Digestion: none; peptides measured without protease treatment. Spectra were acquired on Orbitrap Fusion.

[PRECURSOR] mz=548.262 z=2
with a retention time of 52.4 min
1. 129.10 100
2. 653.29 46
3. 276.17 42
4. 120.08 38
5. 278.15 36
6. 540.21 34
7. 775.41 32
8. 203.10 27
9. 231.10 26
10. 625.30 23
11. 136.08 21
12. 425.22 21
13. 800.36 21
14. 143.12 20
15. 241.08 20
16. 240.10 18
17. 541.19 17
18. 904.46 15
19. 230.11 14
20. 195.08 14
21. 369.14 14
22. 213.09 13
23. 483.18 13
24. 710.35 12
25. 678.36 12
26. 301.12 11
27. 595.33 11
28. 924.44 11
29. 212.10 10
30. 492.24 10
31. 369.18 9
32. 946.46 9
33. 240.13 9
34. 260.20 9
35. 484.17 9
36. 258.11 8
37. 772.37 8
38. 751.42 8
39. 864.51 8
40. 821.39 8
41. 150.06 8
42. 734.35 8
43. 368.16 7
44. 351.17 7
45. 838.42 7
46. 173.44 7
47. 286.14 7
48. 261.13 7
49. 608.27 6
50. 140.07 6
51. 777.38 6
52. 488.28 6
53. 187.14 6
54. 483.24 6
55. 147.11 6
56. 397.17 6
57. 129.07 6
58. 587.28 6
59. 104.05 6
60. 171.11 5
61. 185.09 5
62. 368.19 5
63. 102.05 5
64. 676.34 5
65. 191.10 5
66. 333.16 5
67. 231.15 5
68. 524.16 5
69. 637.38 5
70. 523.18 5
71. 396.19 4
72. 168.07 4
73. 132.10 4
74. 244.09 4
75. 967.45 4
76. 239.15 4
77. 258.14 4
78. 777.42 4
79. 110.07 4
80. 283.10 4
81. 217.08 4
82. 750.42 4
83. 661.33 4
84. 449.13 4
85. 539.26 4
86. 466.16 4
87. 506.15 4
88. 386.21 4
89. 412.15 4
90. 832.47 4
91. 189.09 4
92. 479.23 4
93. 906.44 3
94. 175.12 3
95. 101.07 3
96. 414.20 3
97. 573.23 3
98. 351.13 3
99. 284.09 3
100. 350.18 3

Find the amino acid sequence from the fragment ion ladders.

Precursor m/z 548.262 at 2+ works out to 1094.509 Da neutral mass.

Series: y; read from: C-terminus; start: water plus a proton (19.018):
y1 150.06: +131.04 = M
y2 278.15: +128.09 = K
y3 425.22: +147.07 = F
y5 595.33: +170.11 = maybe A + V, or G + L/I; order not shown
y6 710.35: +115.02 = D
y7 838.42: +128.07 = Q
y8 967.45: +129.03 = E
Remainder from the last y ion to MH+: 128.07 = Q

b ions: N-terminus first, starting mass one proton (1.007):
b2 258.11: +257.10 = maybe A + W, or E + Q; order not shown
b 946.46: +688.35 = a gap (residues unknown)
Step from the final b ion to the whole peptide (MH+ - H2O): 131.05 = M

These singly charged ions give only part of the sequence: QEQD(170.11 Da)FKM.

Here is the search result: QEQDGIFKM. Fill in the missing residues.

The gap of 170.11 is GI, calculated 170.106.
The whole peptide comes to 1094.507 Da, against 1094.509 measured.

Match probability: 0.99
Fragment ions: 102.05 [imm. E], 104.05 [imm. M], 120.08 [imm. F], 150.06 [y1], 230.11 [a2], 240.10 [b2-H2O], 241.08 [b2-NH3], 258.11 [b2], 261.13 [y2-NH3], 278.15 [y2], 286.14 [DGI internal], 301.12 [QDG internal], 368.16 [b3-H2O], 369.14 [b3-NH3], 414.20 [QDGI internal], 425.22 [y3], 483.18 [b4-H2O], 484.17 [b4-NH3], 539.26 [parent-H2O(2+)], 540.21 [b5-H2O], 541.19 [b5-NH3], 595.33 [y5], 653.29 [b6-H2O], 710.35 [y6], 800.36 [b7-H2O], 821.39 [y7-NH3], 838.42 [y7], 946.46 [b8], 967.45 [y8]